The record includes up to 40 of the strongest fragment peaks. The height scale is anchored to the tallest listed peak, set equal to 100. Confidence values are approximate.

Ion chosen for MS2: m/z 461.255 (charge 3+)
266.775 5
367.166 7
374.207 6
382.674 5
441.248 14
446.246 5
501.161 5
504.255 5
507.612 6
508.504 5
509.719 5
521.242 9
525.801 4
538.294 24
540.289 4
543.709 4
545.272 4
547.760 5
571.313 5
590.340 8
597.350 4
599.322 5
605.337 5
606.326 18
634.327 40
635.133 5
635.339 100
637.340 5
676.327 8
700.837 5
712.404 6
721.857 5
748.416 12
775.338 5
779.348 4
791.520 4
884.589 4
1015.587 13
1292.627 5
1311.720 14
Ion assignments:
- 441.248: y(4)
- 538.294: y(5)
- 635.339: y(6)
- 1015.587: y(10)
- 605.337: y(12)++
- 367.166: b(4)
- 521.242: b(6)
- 634.327: b(7)
- 374.207: b(8)++
- 504.255: int(PPHAT)
Call: ATGHPGIIPPHATL
Match confidence: 99%
Modifications: none
Molecular formula: C63H100N18O17
Intensity explained: 55%
Bond coverage: 7 of 13
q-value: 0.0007
From protein: Peptidyl-prolyl cis-trans isomerase FKBP1A (Fkbp1a, P26883)
Protein positions: 85-98

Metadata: The sample derives from Mus musculus. Digestion: none; peptides measured without protease treatment. Tandem mass spectra were obtained on timsTOF Pro.